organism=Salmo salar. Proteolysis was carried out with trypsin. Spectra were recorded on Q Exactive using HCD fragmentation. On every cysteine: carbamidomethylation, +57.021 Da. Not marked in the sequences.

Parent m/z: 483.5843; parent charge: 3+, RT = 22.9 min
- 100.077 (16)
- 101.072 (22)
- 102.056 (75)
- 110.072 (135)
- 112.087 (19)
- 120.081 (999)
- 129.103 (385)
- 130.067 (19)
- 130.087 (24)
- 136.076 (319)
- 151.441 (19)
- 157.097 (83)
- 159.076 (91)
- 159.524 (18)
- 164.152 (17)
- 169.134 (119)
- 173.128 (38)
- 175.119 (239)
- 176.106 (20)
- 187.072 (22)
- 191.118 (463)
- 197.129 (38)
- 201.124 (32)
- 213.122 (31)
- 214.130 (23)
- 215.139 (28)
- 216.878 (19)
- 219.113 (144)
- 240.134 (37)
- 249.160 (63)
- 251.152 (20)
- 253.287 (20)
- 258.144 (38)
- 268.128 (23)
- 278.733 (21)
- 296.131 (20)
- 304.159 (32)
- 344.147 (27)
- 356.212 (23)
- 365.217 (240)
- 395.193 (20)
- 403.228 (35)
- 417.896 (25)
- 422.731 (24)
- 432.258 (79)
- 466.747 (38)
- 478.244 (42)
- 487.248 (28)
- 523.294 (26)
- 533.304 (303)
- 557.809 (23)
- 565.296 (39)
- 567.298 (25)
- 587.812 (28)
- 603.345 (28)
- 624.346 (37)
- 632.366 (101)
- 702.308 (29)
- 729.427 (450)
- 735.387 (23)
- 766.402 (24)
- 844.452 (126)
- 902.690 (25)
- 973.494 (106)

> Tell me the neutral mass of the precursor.
Applying (m/z − 1.00728) × 3 yields 1447.731 Da.

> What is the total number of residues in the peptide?
13 amino acid residues.

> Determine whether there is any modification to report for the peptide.
The answer is no.

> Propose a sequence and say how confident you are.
{"AFTGVEDPVTKER": 0.99}

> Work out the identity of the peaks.
175.119 y1, 304.159 y2, 432.258 y3, 533.304 y4, 632.366 y5, 729.427 y6, 365.217 y6++, 844.452 y7, 422.731 y7++, 973.494 y8, 487.248 y8++, 565.296 y10++, 219.113 b2, 356.212 y6-H2O++, 478.244 y8-H2O++, 702.308 b7-H2O, 191.118 a2, 129.103 int GV-CO, 157.097 int GV, 159.076 int TG, 169.134 int PV-CO, 173.128 int VT-CO, 197.129 int PV, 201.124 int VT, 240.134 int KE-H2O, 258.144 int KE, 344.147 int VED, 102.056 imm(E), 112.087 imm(R-NH3), 120.081 imm(F)

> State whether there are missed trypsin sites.
It contains 1, located after K11.

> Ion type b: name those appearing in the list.
b2.

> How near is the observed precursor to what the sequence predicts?
Referenced to the computed m/z of 483.5842, the error is +0.2 ppm.